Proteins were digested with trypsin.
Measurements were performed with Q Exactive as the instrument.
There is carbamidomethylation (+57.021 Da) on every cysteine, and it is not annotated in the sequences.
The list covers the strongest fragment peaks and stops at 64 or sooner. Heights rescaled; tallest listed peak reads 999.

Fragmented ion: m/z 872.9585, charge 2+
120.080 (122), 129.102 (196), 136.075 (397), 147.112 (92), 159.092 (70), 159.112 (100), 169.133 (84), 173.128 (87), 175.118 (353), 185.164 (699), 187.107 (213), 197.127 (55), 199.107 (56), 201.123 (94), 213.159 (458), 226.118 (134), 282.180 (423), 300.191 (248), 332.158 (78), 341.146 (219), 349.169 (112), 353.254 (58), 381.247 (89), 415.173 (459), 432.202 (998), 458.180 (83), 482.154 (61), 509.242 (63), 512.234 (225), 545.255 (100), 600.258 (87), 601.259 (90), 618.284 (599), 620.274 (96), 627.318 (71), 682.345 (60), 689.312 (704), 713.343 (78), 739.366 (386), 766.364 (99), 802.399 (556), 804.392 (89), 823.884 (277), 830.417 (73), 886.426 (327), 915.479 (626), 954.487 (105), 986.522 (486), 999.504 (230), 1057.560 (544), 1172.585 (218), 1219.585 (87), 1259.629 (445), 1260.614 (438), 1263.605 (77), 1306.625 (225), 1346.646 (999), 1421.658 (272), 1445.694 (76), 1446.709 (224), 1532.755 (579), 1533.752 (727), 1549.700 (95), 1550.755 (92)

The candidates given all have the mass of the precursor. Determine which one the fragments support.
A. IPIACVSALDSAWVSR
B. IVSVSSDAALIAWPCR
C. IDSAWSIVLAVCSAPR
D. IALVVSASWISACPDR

B, peptide IVSVSSDAALIAWPCR. Matched b and y ions stand at 2 for A, 15 for B, 1 for C and 1 for D.

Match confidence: very high, 99%
Peak annotations:
ion	m/z
y1	175.118
y3	432.202
y4	618.284
y5	689.312
y6	802.399
y7	915.479
y8	986.522
y9	1057.560
y10	1172.585
y11	1259.629
y12	1346.646
y14	1532.755
b2	213.159
b3	300.191
b9	830.417
y3-NH3	415.173
y4-NH3	601.259
b3-H2O	282.180
b4-H2O	381.247
a2	185.164
int. VS-CO	159.112
int. VS	187.107
imm(W)	159.092
y14 isotope	1533.752
Probably co-isolated: VPQDSGYLFGGLYSDK, charge 2, m/z 873.42; its peaks: y1 147.112, b2 197.127, y3 349.169, y4 512.234, y8 886.426, y12 1306.625, y13 1421.658